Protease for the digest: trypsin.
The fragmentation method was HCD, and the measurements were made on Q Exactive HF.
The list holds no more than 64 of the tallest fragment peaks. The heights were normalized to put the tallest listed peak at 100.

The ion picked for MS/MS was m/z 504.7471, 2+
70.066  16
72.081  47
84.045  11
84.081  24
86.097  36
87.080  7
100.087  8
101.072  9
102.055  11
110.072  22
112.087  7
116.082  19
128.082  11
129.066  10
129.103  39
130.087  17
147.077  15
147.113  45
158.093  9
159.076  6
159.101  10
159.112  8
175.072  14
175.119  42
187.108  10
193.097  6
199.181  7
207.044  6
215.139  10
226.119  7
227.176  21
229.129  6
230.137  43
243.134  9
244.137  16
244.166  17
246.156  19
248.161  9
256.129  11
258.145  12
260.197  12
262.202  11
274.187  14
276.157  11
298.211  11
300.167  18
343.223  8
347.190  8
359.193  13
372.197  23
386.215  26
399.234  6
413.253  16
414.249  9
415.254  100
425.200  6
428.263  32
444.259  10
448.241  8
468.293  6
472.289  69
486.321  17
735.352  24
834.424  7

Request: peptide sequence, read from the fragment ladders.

Neutral precursor mass: 1007.480 Da, from m/z 504.7471 at charge 2+.

y ions: C-terminus first, starting mass water plus a proton (19.018):
y1 147.113: +128.095 = K
y2 276.157: +129.044 = E
y3 347.190: +71.033 = A
y4 448.241: +101.051 = T
y ion 735.352: +287.111 = a gap that may be T + W (this step gives no order)
y ion 834.424: +99.072 = V
Gap from the last y ion to MH+: 174.06 = perhaps S + S

Partial sequence: [174.06 Da]V[287.111 Da]TAEK.

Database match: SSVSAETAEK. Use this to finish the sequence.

- SS: calculated 174.064, observed 174.06
- SAE: calculated 287.112, observed 287.111
The whole peptide comes to 1007.477 Da, against 1007.480 measured.

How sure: 99%
Assigned peaks: 72.081 -> imm(V), 147.113 -> y1, 129.103 -> y1-H2O, 735.352 -> y7, 84.081 -> imm(K-NH3), 130.087 -> y1-NH3, 147.077 -> a2, 175.072 -> b2, 258.145 -> y2-H2O, 256.129 -> b3-H2O, 102.055 -> imm(E), 276.157 -> y2, 84.045 -> imm(E-H2O), 448.241 -> y4, 347.190 -> y3, 834.424 -> y8